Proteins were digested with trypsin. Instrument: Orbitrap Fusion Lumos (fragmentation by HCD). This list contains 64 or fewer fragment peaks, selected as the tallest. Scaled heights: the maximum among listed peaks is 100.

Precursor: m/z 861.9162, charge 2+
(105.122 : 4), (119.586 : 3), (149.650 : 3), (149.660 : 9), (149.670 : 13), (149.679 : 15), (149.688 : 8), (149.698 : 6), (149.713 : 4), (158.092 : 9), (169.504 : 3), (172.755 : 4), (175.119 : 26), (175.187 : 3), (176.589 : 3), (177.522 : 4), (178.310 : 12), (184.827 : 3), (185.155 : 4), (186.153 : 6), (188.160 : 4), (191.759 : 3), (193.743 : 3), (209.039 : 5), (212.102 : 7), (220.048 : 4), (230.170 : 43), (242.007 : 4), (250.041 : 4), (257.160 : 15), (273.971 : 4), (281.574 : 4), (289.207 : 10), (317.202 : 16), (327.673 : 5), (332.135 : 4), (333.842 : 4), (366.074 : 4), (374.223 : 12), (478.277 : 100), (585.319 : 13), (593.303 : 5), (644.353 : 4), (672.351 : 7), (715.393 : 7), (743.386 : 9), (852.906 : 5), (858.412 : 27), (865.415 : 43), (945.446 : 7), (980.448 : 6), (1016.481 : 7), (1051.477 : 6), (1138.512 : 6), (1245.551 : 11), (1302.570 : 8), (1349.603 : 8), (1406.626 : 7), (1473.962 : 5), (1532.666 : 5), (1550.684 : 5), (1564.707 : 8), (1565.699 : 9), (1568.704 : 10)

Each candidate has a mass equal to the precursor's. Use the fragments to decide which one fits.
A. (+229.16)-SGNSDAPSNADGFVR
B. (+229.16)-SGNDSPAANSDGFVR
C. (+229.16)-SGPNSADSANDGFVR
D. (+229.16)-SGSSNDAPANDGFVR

Option C, (+229.16)-SGPNSADSANDGFVR. How many b and y ions does each candidate match? 12 for A, 11 for B, 19 for C and 11 for D.

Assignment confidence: 99%
What each peak is: y1-17 158.092, y1 175.119, internal-PN 212.102, tag ion 230.170, y2-17 257.160, a1 289.207, b1 317.202, b2 374.223, y4 478.277, b4 585.319, y5 593.303, a5 644.353, b5 672.351, a6 715.393, b6 743.386, prec-18^2 852.906, b7 858.412, y8 865.415, b8 945.446, y9 980.448, b9 1016.481, y10 1051.477, y11 1138.512, b11 1245.551, b12 1302.570, y13 1349.603, y14 1406.626